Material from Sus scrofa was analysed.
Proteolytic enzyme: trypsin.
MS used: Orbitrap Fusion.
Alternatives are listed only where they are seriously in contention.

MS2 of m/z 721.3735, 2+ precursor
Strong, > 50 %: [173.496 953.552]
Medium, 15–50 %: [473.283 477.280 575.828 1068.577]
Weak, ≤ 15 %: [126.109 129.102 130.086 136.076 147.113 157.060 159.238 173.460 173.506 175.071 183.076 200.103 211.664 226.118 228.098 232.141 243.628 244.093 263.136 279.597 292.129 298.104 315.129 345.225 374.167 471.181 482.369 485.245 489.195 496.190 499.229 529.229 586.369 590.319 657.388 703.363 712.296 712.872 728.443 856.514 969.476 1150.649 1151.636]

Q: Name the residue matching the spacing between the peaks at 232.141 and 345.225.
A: Difference 113.084, in line with leucine or isoleucine (L/I) (residue mass 113.084).

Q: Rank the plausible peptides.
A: SSAQDPQAALGALGR
Confidence in the match: almost certain
Other candidates: n/a

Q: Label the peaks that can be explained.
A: 157.060 b2-H2O, 175.071 b2, 200.103 internal AQ, 226.118 internal PQ, 228.098 b3-H2O, 232.141 y2, 244.093 internal QD, 315.129 internal AQD, 345.225 y3, 374.167 b4, 471.181 b5-H2O, 473.283 y5, 477.280 y10 2+, 489.195 b5, 586.369 y6, 728.443 y8, 953.552 y10, 1068.577 y11

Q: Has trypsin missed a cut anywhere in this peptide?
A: No.

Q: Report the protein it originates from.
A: valine--tRNA ligase (A0A8D1LAQ7), residues 123 to 137; it is shared, with other genes numbering 25.

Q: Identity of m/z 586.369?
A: At m/z 586.369: y6, corresponding to the last 6 residues (LGALGR), charge 1+.